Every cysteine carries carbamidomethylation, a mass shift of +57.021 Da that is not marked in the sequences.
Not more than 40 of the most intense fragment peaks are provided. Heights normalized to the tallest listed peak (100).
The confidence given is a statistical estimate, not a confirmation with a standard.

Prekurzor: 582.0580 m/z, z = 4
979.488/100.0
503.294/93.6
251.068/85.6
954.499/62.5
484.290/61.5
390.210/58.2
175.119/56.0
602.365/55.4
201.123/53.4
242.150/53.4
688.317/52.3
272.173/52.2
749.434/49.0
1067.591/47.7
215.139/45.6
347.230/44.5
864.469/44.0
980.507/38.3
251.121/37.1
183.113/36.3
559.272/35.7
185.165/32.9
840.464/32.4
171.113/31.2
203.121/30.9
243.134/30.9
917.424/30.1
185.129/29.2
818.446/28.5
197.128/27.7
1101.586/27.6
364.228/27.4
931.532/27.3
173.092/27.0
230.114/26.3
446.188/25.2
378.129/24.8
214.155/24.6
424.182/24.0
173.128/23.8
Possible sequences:
1. SDKDLETQVIQLNEQVHSLK isolated at M+1 (85%)
Modifications: none | Chemical formula: C99H166N28O36 | Intensity explained: 25% | Bonds covered: 9 of 19 | From protein: Microtubule-associated protein RP/EB family member 2 (MAPRE2, Q15555) | Residues: 236-255 | Protein's organism: Homo sapiens | Residues whose order the peaks leave open: S1-D4, T7-Q8, V9-Q11, E14-V16, S18-K20
Peak assignments: y3 (347.230), y4 (484.290), y7 (840.464), y8 (954.499), y9 (1067.591), b4 (446.188), b5 (559.272), b6 (688.317), b8 (917.424), b17-H2O++ (980.507)

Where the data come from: Source species: Homo sapiens. Cleaved with trypsin. How were the ions fragmented? By HCD.